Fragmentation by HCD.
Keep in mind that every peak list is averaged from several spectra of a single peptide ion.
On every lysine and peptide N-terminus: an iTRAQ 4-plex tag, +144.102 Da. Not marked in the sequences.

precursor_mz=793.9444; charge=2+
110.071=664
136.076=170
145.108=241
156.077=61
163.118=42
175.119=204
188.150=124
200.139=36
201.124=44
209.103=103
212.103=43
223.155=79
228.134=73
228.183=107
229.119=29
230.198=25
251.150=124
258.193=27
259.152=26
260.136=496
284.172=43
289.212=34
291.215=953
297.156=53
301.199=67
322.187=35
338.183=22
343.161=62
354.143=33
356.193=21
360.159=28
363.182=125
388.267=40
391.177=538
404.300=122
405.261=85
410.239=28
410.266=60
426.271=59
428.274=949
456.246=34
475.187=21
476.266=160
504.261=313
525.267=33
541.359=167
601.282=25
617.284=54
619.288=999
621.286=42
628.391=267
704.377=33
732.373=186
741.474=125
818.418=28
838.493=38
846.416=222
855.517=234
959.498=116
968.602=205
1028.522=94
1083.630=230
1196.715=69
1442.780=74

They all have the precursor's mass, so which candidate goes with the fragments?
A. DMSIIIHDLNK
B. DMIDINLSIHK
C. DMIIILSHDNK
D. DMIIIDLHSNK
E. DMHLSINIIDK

Final answer: B, DMIDINLSIHK.

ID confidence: almost certain, 99%
Interpreted peaks: b4 at 619.288, y1 at 291.215, y2 at 428.274, imm H at 110.071, b2 at 391.177, b1 at 260.136, b3 at 504.261, y4 at 628.391, cleaved tag at 145.108, y6 at 855.517, y8 at 1083.630, b6 at 846.416, y7 at 968.602, b5 at 732.373, y3 at 541.359, a3 at 476.266, a2 at 363.182, y5 at 741.474, int IH at 251.150, b7 at 959.498, b8-H2O at 1028.522, int IH-CO at 223.155, int IN at 228.134, y9 at 1196.715, int DIN at 343.161, y2-H2O at 410.266, int LS at 201.124, y6-NH3 at 838.493, int IN-CO at 200.139, int IDIN at 456.246, a5 at 704.377, int ID at 229.119, int MID at 360.159, a6 at 818.418, b4-H2O at 601.282, int SIH at 338.183